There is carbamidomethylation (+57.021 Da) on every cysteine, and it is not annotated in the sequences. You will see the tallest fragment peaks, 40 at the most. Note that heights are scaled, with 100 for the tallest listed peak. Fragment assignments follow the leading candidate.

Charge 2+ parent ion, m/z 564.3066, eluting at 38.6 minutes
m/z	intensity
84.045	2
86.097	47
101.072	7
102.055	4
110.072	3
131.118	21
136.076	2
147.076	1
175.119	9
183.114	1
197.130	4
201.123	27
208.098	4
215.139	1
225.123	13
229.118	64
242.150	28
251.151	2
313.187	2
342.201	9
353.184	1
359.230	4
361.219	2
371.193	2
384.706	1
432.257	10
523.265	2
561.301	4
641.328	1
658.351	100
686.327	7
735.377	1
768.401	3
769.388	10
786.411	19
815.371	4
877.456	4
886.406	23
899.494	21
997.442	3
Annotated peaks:
175.119 → y1 +R
361.219 → y3 +SV
432.257 → y4 +A
561.301 → y5 +E
658.351 → y6 +P
786.411 → y7 +Q
899.494 → y8 +I
229.118 → b2 +VE
342.201 → b3 +I
641.328 → y6-NH3
768.401 → y7-H2O
769.388 → y7-NH3
384.706 → y7-H2O++
201.123 → a2
353.184 → int. EIQ-H2O
371.193 → int. EIQ
84.045 → Imm-E-H2O
86.097 → Imm-L/I
101.072 → Imm-Q
102.055 → Imm-E
Peptide: VEIQPEASVR (99%)
PTMs: none
Molecular formula: C48H82N14O17
Monoisotopic mass: 1126.5982 Da
Precursor mass error: +0.4 ppm
Share of listed intensity explained: 72%
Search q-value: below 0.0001
Precursor neutral mass: 1126.599 Da
Order not shown by the fragments: V1-E2, S8-V9
Further peaks fit a co-eluting peptide: LQAEYANYR, 2+, precursor 564.28. Ions: b2 242.150, b3 313.187, y4 523.265, y5 686.327, y6 815.371, y7 886.406

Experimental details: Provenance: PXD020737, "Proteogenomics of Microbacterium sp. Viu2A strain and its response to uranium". Sampled organism(s): Microbacterium sp. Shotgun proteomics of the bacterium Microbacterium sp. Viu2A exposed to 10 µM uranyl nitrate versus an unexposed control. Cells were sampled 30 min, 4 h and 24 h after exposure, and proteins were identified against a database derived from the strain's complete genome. Conditions of this sample: strain: Viu2A. The enzyme used for digestion was trypsin. Instrument for these spectra: Q Exactive HF.